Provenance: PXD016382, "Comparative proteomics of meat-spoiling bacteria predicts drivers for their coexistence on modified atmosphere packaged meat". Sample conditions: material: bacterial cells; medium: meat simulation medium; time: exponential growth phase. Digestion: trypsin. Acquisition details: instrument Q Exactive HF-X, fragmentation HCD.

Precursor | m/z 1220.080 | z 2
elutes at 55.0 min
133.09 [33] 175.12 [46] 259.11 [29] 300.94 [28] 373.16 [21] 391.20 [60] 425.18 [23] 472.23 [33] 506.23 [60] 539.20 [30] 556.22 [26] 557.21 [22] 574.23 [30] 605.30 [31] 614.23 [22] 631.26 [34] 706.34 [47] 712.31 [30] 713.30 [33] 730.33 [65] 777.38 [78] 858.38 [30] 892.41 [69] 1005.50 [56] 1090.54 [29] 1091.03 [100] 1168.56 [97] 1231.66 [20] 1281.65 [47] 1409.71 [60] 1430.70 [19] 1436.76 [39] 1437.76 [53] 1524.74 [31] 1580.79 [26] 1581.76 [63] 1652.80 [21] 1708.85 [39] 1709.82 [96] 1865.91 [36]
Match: SGNPSMGVGAGN[+0.9840]GAIYLDATVDTDR (99%)
Molecular formula: C100H159N29O40S; Calculated monoisotopic mass: 2438.1020 Da; Bonds covered: 18 of 24; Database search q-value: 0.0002; Source protein: Aldehyde-alcohol dehydrogenase (adhE, A0AB35G039); Position in protein: 226-250
Identified fragments: 1091.03 (y(22)^2), 1168.56 (y(10)), 1709.82 (y(17)), 777.38 (y(7)), 892.41 (y(8)), 730.33 (b(8)), 1581.76 (y(15)), 506.23 (y(4)), 391.20 (y(3)), 1409.71 (y(13)), 1005.50 (y(9)), 706.34 (y(6)), 1281.65 (y(11)), 175.12 (y(1)), 1865.91 (y(19)), 631.26 (b(7)), 713.30 (b(8)-NH3), 472.23 (internal-PSMGV), 1524.74 (y(14)), 605.30 (y(5)), 858.38 (b(10)), 574.23 (b(6)), 712.31 (b(8)-H2O), 259.11 (b(3)), 556.22 (b(6)-H2O), 425.18 (b(5)-H2O), 614.23 (b(7)-NH3), 557.21 (b(6)-NH3), 1652.80 (y(16)), 373.16 (internal-PSMG)